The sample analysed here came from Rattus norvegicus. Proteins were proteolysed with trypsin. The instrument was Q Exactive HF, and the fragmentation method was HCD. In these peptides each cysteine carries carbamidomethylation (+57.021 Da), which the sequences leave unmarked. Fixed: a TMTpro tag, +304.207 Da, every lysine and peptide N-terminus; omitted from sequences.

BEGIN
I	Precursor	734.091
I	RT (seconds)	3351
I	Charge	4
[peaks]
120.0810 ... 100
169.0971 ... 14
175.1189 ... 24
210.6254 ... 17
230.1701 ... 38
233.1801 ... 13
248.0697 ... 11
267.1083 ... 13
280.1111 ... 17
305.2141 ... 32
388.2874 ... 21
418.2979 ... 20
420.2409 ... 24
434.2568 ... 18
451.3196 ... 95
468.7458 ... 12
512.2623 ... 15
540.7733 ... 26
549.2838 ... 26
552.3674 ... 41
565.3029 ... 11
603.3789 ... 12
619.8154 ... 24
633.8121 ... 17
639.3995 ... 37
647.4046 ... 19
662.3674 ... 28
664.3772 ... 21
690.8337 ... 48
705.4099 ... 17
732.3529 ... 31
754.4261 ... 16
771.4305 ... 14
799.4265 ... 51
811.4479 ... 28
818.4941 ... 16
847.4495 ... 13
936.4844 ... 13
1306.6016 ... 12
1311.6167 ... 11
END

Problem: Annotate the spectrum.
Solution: F immonium at 120.08, int CS at 248.07, tag ion at 305.21, b1 at 420.24, y1 at 451.32, b5++ at 468.75, b6++ at 512.26, b7++ at 540.77, b2 at 549.28, y2 at 552.37, b8++ at 633.81, y3 at 639.40, b3 at 662.37, b9++ at 690.83, b10-H2O++ at 732.35, y4 at 754.43, a4 at 771.43, b4 at 799.43, y5 at 811.45, b5 at 936.48

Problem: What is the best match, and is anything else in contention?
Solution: {"DELHHSGWNTCSSCFGDSTK": "99%"}

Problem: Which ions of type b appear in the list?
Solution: b1, b2, b3, b4, b5, b6, b7, b8 and b9.

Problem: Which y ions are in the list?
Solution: y1, y2, y3, y4 and y5.